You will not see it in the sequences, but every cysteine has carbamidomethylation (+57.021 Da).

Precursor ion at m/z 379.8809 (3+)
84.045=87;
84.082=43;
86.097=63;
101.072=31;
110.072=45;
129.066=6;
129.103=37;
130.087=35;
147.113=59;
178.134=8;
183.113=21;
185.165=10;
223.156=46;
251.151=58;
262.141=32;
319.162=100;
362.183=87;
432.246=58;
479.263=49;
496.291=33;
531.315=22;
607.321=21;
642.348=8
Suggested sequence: HIEVQVIGDK
Assignment confidence: 0.99
Also possible: none
PTMs: none | Formula: C50H84N14O16 | Theoretical neutral mass: 1136.6190 Da | Mass error: +1.7 ppm | Bond coverage: 7 of 9 | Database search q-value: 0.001 | Order taken from the database: H1-I2, E3-V4
Peak assignments: {"y1": 147.11, "y2": 262.14, "y3": 319.16, "y4": 432.25, "y5": 531.32, "b2": 251.15, "b4": 479.26, "b5": 607.32, "y1-18": 129.10, "y1-17": 130.09, "y6-17": 642.35, "b3-18": 362.18, "a2": 223.16, "immonium E-18": 84.05, "immonium K-17": 84.08, "immonium L/I": 86.10, "immonium Q": 101.07, "immonium H": 110.07}

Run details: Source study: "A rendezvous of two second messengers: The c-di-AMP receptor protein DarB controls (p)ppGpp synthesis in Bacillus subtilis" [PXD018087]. Derived from Bacillus subtilis subsp. subtilis str. 168. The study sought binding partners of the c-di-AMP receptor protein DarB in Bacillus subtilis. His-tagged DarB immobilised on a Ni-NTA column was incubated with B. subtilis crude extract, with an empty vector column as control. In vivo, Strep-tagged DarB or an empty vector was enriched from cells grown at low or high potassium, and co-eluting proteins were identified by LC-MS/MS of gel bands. Sample conditions: strain: 168; material: affinity pull-down eluate; extract: SDS-PAGE gel band, in-gel trypsin digest. The protease here was trypsin. Note that fragmentation was by HCD.